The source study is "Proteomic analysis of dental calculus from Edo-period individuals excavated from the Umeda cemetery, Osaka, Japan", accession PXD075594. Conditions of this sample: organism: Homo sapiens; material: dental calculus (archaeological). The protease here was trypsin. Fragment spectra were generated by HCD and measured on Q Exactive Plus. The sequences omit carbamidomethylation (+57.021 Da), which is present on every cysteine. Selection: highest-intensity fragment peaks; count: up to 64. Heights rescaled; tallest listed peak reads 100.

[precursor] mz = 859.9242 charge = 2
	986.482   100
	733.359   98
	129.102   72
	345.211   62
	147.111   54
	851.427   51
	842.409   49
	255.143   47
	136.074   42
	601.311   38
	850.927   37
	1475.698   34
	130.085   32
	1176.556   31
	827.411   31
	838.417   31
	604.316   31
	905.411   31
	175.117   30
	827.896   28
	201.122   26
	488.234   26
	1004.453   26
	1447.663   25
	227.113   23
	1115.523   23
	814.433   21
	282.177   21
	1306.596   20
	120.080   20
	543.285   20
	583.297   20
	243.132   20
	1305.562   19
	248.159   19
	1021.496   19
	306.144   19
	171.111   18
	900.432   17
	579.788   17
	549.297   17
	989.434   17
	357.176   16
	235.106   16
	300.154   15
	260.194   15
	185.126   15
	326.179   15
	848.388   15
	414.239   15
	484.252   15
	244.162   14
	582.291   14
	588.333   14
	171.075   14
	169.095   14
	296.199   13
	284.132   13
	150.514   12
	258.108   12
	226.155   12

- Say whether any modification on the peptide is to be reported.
  No, none to report.

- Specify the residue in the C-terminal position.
  That is arginine (R).

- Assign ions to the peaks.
  Imm-F = 120.080, internal AP = 169.095, internal GL = 171.111, y1 = 175.117, b2-NH3 = 227.113, internal LE = 243.132, y2-NH3 = 255.143, b3-NH3 = 284.132, internal GLE = 300.154, y3-NH3 = 326.179, b4 = 414.239, b5 = 543.285, y6 = 604.316, y7 = 733.359, b8 = 814.433, y8 = 848.388, y9 = 905.411, b10 = 986.482, b11 = 1115.523, y12 = 1176.556, b15 = 1447.663, y15 = 1475.698

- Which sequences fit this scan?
  SRGLETAVGDEGGFAPR [confident]